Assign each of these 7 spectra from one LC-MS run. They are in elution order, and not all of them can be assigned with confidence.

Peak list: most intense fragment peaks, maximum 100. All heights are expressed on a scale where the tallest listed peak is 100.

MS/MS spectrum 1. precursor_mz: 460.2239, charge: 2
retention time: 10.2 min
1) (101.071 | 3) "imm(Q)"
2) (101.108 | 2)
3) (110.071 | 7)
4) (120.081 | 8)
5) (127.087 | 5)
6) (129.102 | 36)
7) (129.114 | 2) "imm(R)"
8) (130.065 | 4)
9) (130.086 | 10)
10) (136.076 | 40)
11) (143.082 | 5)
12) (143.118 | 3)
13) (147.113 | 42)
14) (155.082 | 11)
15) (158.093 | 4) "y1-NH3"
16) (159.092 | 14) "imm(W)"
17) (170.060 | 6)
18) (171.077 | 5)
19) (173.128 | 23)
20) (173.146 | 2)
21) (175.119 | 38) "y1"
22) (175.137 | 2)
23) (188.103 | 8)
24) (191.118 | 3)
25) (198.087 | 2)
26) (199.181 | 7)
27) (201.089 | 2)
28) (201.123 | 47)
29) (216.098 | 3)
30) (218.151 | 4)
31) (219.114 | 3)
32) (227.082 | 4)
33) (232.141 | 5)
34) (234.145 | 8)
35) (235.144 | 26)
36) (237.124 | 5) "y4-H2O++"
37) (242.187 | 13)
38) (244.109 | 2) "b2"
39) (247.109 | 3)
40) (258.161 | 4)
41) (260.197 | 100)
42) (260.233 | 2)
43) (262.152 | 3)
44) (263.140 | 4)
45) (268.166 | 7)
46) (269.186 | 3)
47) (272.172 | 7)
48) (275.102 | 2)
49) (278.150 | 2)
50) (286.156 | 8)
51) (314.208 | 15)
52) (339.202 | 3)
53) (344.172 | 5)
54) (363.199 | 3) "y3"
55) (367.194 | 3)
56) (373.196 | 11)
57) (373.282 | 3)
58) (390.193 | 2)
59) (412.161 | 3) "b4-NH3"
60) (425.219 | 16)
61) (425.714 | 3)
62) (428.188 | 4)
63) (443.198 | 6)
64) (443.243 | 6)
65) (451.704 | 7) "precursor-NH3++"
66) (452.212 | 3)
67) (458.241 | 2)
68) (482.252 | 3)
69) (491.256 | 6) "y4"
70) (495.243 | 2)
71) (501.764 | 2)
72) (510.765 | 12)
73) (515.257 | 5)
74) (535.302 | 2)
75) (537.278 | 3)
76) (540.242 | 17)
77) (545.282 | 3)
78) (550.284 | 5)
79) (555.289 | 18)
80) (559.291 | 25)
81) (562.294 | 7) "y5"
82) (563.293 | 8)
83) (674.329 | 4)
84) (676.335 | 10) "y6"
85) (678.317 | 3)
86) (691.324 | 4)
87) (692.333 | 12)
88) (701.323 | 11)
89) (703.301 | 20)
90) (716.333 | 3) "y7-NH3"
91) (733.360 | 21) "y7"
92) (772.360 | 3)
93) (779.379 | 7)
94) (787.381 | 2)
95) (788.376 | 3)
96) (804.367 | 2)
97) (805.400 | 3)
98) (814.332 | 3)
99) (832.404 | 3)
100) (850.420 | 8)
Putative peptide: WGNAQSTR (confidence 90%)
Molecular formula: C38H58N14O13 | Theoretical neutral mass: 918.4308 Da | Mass error: +2.7 ppm | Backbone bonds with an ion: 6 of 7

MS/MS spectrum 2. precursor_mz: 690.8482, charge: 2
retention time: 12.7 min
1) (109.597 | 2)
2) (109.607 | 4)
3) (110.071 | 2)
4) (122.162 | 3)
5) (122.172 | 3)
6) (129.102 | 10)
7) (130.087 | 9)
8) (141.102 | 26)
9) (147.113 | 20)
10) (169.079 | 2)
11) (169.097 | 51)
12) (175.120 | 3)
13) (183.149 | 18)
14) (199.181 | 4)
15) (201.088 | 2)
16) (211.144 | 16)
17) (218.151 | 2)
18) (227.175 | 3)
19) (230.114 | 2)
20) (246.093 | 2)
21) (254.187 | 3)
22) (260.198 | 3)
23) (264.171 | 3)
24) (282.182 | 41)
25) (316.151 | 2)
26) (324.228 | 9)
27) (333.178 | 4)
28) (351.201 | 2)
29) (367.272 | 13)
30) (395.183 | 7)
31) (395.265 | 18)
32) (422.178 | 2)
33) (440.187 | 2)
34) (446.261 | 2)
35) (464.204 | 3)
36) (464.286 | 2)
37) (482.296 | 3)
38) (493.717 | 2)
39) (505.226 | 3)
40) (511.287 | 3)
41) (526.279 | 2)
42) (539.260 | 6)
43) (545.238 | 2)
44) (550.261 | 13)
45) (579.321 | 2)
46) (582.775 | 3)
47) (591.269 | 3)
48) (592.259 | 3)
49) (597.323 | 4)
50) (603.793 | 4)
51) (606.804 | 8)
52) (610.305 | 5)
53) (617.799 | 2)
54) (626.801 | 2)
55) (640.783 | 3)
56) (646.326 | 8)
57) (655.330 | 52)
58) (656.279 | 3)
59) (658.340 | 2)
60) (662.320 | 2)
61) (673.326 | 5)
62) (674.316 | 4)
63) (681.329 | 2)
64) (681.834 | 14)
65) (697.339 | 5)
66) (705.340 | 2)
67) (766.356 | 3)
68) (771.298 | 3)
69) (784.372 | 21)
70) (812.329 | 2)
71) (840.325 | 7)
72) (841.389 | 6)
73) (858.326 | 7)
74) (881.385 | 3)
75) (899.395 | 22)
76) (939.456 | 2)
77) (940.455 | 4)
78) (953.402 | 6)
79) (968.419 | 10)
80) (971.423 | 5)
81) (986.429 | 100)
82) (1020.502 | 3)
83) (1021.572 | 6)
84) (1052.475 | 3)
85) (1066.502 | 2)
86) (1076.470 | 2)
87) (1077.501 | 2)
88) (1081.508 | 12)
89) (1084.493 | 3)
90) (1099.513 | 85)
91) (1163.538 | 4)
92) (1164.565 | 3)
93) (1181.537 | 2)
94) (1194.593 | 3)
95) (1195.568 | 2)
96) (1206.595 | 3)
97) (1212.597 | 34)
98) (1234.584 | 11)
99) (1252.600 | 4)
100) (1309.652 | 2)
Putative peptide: unassigned

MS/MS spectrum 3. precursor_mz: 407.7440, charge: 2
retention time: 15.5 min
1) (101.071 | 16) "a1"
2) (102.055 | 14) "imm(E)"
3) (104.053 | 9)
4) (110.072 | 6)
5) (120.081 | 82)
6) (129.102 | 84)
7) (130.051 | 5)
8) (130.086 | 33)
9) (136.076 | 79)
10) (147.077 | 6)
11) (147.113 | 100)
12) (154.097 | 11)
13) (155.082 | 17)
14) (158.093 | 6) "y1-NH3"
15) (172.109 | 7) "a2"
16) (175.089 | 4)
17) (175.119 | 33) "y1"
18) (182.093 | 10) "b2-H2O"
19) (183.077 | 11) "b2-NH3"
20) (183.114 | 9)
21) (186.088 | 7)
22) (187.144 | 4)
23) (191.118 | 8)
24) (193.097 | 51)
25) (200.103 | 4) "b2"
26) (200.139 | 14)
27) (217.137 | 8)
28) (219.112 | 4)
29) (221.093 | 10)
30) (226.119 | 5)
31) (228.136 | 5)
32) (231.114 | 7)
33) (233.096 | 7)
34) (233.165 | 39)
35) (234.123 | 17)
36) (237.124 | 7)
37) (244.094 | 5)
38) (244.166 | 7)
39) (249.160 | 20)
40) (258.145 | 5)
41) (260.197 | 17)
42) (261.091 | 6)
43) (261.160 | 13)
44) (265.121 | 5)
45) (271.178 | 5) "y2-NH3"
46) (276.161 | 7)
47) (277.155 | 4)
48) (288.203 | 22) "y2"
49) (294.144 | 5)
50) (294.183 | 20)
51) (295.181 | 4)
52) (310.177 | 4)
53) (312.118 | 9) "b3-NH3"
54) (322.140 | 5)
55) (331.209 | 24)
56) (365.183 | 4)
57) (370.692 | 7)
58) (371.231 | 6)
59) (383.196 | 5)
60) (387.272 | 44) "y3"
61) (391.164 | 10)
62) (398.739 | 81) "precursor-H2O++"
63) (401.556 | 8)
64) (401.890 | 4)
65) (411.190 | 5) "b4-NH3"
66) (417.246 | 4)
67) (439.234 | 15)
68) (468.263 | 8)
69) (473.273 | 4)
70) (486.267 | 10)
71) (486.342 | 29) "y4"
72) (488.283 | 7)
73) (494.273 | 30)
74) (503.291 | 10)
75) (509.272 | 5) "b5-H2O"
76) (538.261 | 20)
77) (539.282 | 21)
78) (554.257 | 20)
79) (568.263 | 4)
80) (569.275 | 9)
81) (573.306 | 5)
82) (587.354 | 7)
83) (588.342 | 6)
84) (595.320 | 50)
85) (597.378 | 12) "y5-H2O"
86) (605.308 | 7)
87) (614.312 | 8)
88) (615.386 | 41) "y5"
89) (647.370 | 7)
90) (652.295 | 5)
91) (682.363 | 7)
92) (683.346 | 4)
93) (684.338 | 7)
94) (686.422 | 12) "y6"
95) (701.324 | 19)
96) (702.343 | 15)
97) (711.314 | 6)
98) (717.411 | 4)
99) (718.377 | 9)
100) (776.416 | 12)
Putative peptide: QAEVVLR (confidence 98%)
Molecular formula: C35H63N11O11 | Theoretical neutral mass: 813.4709 Da | Mass error: +3.2 ppm | Backbone bonds with an ion: 6 of 6
Probable co-eluting peptide: GYTYGVR (2+, m/z 408.21): b2 221.093, b3 322.140, y3 331.209, y4 494.273, y5 595.320

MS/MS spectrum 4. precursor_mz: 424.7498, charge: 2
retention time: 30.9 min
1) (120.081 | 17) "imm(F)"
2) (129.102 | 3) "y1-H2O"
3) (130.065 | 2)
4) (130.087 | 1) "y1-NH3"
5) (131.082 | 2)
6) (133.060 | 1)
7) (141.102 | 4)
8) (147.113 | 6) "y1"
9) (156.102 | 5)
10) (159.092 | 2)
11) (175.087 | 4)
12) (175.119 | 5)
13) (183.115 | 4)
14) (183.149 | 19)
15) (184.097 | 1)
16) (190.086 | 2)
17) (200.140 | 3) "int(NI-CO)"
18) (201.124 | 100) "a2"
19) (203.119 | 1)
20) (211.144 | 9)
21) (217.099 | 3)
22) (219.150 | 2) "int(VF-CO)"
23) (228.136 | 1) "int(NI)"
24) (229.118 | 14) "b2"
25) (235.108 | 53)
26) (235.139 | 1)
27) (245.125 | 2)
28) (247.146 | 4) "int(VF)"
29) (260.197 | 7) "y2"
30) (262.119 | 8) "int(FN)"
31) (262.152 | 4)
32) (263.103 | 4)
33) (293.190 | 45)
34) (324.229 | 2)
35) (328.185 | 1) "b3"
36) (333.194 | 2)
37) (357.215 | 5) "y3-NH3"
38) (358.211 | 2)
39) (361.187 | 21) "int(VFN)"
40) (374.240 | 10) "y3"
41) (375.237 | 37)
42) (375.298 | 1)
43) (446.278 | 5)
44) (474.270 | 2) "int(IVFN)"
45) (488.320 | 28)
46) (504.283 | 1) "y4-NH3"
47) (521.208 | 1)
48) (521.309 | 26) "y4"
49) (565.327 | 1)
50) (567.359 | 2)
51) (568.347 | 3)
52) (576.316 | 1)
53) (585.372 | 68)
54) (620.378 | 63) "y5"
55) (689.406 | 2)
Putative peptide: DIVFNIK (confidence 90%)
Molecular formula: C40H65N9O11 | Theoretical neutral mass: 847.4804 Da | Mass error: +5.5 ppm | Backbone bonds with an ion: 5 of 6

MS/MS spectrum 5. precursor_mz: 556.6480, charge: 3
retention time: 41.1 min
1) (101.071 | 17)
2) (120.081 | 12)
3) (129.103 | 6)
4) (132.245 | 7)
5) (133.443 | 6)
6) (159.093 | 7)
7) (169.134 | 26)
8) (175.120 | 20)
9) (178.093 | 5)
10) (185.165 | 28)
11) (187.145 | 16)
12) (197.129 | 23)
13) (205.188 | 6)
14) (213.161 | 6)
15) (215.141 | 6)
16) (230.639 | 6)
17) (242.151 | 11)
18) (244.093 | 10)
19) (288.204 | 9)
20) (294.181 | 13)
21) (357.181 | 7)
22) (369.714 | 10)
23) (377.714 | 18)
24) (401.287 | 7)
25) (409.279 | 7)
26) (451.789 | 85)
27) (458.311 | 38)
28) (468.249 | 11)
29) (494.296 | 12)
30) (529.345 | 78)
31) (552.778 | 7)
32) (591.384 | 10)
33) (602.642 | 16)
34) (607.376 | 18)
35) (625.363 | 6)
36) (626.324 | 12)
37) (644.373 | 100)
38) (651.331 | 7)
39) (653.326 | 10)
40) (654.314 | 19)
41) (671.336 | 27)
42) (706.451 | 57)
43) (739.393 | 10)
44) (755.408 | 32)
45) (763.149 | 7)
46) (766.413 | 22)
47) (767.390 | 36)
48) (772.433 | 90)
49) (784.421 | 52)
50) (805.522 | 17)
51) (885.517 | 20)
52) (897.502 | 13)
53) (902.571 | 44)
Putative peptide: none found

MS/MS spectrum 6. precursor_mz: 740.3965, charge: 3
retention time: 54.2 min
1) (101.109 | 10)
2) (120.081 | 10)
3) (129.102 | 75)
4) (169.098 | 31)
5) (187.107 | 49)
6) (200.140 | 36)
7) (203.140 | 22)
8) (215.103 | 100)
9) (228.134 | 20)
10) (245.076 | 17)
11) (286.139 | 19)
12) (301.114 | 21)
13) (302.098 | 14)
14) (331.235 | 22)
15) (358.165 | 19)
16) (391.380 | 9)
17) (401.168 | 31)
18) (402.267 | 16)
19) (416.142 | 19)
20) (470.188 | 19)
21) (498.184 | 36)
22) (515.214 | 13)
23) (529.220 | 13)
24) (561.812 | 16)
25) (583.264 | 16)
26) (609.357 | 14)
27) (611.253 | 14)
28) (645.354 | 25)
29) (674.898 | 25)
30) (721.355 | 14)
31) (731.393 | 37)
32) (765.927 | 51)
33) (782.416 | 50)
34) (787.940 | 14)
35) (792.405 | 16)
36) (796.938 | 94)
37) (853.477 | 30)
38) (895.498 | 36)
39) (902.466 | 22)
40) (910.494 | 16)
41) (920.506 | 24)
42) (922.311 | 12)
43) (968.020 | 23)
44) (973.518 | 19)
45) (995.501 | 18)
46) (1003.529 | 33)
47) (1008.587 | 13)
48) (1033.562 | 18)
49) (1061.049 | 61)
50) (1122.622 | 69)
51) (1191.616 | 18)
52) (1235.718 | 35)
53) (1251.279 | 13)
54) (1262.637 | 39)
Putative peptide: unknown

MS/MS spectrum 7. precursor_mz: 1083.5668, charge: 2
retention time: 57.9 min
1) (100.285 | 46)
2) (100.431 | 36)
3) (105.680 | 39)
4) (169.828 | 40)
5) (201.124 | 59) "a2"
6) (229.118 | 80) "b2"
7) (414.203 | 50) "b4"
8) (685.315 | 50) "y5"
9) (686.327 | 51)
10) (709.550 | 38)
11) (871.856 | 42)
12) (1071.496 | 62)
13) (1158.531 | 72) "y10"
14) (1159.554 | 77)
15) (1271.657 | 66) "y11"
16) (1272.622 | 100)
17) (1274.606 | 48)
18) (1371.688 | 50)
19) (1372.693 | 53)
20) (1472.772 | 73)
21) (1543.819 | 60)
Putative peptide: DIANPLATVLSAAMLFEDFK (confidence 75%)

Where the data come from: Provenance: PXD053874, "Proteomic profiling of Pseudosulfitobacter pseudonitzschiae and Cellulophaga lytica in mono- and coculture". Organisms in this study: Cellulophaga lytica and Pseudosulfitobacter pseudonitzschiae. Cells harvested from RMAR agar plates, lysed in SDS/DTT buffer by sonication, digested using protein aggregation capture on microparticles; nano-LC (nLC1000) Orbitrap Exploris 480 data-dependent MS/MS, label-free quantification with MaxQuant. Experimental condition: material: cells from agar colonies; medium: RMAR agar (1.2% agar). Protein cleavage by trypsin. Instrument = Orbitrap Exploris 480; fragmentation = HCD.